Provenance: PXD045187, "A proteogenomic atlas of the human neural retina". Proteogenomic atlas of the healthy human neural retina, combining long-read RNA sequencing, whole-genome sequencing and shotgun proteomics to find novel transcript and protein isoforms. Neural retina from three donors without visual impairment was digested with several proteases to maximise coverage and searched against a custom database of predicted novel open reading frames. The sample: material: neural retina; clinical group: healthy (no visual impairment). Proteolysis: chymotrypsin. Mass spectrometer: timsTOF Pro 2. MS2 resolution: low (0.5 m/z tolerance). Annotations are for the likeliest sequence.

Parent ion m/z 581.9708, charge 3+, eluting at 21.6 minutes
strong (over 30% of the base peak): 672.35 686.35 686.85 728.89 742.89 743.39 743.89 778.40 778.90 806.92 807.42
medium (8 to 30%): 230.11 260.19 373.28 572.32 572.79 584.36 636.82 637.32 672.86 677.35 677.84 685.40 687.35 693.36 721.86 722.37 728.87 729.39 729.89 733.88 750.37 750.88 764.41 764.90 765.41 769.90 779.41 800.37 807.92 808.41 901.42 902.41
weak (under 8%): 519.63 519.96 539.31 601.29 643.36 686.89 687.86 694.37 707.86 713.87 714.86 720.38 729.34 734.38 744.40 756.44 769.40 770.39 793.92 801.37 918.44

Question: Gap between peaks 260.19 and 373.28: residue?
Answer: gap=113.09; residue=leucine or isoleucine (L/I); residue mass=113.08

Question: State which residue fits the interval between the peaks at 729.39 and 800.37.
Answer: The gap is 70.98, which matches alanine (A), residue mass 71.04.

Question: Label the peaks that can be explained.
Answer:
260.19  y3
373.28  y4
572.32  y12 2+
230.11  b2
601.29  b5
729.39  b6
800.37  b7
901.42  b8
636.82  b12 2+
686.35  b13 2+
742.89  b14 2+
778.40  b15 2+
806.92  b16 2+
677.35  b13-H2O 2+
733.88  b14-H2O 2+
769.40  b15-H2O 2+
801.37  b7 M+1
902.41  b8 M+1

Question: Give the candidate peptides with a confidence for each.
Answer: NDSQRQATKDAGVIAGL, probability 99%

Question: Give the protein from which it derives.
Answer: Heat shock 70 kDa protein 1-like (HSPA1L, P34931), residues 153 to 169; number of other genes with the same peptide: 1.